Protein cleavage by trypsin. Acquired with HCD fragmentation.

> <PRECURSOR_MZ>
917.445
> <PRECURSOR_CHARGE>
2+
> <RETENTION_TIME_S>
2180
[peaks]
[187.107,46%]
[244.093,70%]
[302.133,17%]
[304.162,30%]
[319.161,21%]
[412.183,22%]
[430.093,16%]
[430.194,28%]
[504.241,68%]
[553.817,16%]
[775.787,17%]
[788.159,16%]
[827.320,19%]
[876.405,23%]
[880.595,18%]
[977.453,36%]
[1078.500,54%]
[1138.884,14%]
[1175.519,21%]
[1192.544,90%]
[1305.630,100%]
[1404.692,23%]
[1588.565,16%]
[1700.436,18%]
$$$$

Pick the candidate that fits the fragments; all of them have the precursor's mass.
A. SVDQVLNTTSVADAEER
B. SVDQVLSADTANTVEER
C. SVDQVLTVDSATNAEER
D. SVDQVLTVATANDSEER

Selected: A, SVDQVLNTTSVADAEER.

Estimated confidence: 99%
Matched peaks:
m/z 304.162: y2 +ER
m/z 504.241: y4 +AE
m/z 876.405: y8
m/z 977.453: y9 +T
m/z 1078.500: y10 +T
m/z 1192.544: y11 +N
m/z 1305.630: y12 +L
m/z 1404.692: y13 +V
m/z 187.107: b2 +SV
m/z 302.133: b3 +D
m/z 430.194: b4 +Q
m/z 1175.519: y11-NH3
m/z 412.183: b4-H2O
m/z 244.093: DQ internal